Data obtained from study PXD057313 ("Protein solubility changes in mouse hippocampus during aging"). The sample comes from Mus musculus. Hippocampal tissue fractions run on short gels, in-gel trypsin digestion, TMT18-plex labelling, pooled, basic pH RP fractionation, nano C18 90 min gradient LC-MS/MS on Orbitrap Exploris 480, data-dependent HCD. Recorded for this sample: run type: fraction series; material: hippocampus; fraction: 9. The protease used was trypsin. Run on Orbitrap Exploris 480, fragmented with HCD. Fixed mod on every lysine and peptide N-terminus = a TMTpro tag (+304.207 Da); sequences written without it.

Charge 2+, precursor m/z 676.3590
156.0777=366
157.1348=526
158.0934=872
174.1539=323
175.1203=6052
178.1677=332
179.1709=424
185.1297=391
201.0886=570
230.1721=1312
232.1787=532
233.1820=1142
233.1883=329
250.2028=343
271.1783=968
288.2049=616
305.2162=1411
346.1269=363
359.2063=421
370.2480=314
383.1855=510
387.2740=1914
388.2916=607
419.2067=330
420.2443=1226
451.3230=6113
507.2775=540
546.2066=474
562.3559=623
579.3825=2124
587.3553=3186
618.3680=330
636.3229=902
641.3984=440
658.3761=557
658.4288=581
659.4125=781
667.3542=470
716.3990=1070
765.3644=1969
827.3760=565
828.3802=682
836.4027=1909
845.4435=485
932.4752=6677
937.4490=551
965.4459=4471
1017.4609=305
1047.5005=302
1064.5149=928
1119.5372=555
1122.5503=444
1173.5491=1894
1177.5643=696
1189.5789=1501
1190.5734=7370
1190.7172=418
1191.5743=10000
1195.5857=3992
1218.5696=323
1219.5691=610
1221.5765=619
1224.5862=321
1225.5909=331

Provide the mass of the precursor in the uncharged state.
1350.703 Da, the result of (m/z minus 1.00728) times 2.

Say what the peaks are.
| m/z | ion |
|---|---|
| 158.0934 | y1-NH3 |
| 175.1203 | y1 |
| 271.1783 | y2-NH3 |
| 288.2049 | y2 |
| 305.2162 | tag ion |
| 346.1269 | int. SEE |
| 370.2480 | y3-NH3 |
| 387.2740 | y3 |
| 420.2443 | b1 |
| 507.2775 | b2 |
| 587.3553 | y5 |
| 636.3229 | b3 |
| 667.3542 | precursor-H2O²⁺ |
| 716.3990 | y6 |
| 765.3644 | b4 |
| 836.4027 | b5 |
| 845.4435 | y7 |
| 932.4752 | y8 |
| 937.4490 | a6 |
| 965.4459 | b6 |
| 1064.5149 | b7 |

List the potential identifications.
1. DSEEAEVIR (confident)

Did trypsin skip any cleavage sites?
It has none.

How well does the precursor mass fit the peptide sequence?
Calculation gives m/z 676.3549, hence an error of +6.1 ppm.

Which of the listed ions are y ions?
y1, y2, y3, y5, y6, y7 and y8.